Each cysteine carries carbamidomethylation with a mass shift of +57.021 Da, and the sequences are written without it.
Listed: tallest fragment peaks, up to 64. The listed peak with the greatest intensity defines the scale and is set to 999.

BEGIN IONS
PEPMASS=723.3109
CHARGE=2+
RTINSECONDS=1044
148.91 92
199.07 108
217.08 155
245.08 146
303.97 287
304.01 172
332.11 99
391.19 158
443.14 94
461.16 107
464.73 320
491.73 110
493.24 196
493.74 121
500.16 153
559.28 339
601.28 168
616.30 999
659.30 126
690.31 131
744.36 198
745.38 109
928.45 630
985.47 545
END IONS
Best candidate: EDSEGPSQGPASRE
Assignment confidence: 99%
Modifications: none
Elemental formula: C56H88N18O27
Mass error: +0.4 ppm
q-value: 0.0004
Measured neutral mass: 1444.607 Da
Labelled peaks:
y6+ 616.30
y9+ 928.45
y10+ 985.47
y5+ 559.28
y9++ 464.73
y7+ 744.36
y10++ 493.24
y12++ 601.28
y3+ 391.19
a2+ 217.08
b5-H2O+ 500.16
b2+ 245.08
b4+ 461.16
b3+ 332.11
b4-H2O+ 443.14

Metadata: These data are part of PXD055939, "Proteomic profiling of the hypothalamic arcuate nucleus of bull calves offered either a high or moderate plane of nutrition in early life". The biological source of the sample is Bos taurus. Conditions of this sample: material: hypothalamic arcuate nucleus. enzyme=trypsin. The instrument was Q Exactive HF, and the fragmentation method was HCD.